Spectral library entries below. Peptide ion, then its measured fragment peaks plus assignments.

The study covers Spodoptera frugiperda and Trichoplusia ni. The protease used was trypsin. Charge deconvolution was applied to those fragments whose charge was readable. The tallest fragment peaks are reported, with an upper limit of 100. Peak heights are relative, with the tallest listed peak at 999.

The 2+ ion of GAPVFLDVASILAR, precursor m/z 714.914
120.0804 56 immonium F
158.0926 11 y1-NH3
169.1339 341 int PV-CO
175.1186 27 y1
196.6579 12
197.1285 230 int PV
226.1190 158 b3
233.1646 18
246.1572 21 y2
248.1806 29
297.1918 52 a4
318.1818 21
325.1886 57 b4
344.1966 143 int PVF
359.2385 17 y3
376.1828 15
401.2196 16
444.2577 19 a5
472.2549 44 b5
487.9596 15
559.3580 91 y5
572.3079 45 int PVFLD
630.3941 211 y6
729.4600 266 y7
844.4891 601 y8
887.4565 20
957.5745 588 y9
994.7748 17
1000.5435 50
1104.6421 999 y10
1106.6349 20
1203.7041 214 y11
1238.0200 15
1300.7672 128 y12
Confidence: 0.99

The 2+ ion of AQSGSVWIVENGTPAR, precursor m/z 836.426
159.0916 30 immonium W
166.0497 20
175.1187 40 y1
183.0765 90 b2-NH3
200.1033 144 b2
214.0816 17 int SGS-H2O
216.0983 11 int QS
232.0923 14 int SGS
254.1499 12
272.1761 14
285.1197 11
285.1543 28
287.1342 37 b3
309.1208 12
313.1519 49
325.1135 34
326.1854 56 y3-NH3
331.1628 18 int SGSV
343.2077 91 y3
384.1915 22
402.2010 17
413.1790 34 b5-H2O
424.1837 30
431.1873 17 b5
444.2533 14 y4
467.2262 11
477.2121 12
484.2450 21
494.2386 10
495.2216 15
499.2303 13
501.2788 55 y5
502.2628 11 a6
512.2437 20 b6-H2O
530.2618 11 b6
598.2956 11 y6-NH3
615.3215 137 y6
672.3498 13
699.3259 15
716.3368 31 b7
727.3455 19 y7-NH3
744.3654 222 y7
829.4166 28 b8
843.4329 485 y8
956.5179 494 y9
1014.5884 13
1098.5886 17
1125.5770 16 y10-NH3
1142.5962 999 y10
1241.6606 222 y11
1311.6572 15
1328.7051 80 y12
1367.7172 13 y13-H2O
1385.7162 177 y13
1472.7511 486 y14
Confidence: 0.99

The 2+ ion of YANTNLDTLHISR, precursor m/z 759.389
120.0807 39
121.7369 30
121.8912 31
126.3353 40
136.0759 289 immonium Y
136.1259 39
163.9502 43
167.0559 85
175.1180 66 y1
178.2347 298
207.1130 277 a2
216.0993 99 int NT
225.0430 83
235.1074 96 b2
239.0962 202
262.1518 112 y2
299.0616 999
355.0697 170
359.0277 484
375.2369 194 y3
415.0368 110
416.0376 199
429.0967 60
430.0919 65
438.9774 58
456.1971 69
512.2969 274 y4
602.7954 54
625.3841 93 y5
645.8391 195
726.4257 451 y6
841.4585 757 y7
945.4810 94
954.5488 459 y8
1068.5806 473 y9
1169.6335 308 y10
1266.6869 65
1283.6689 289 y11
Confidence: 0.99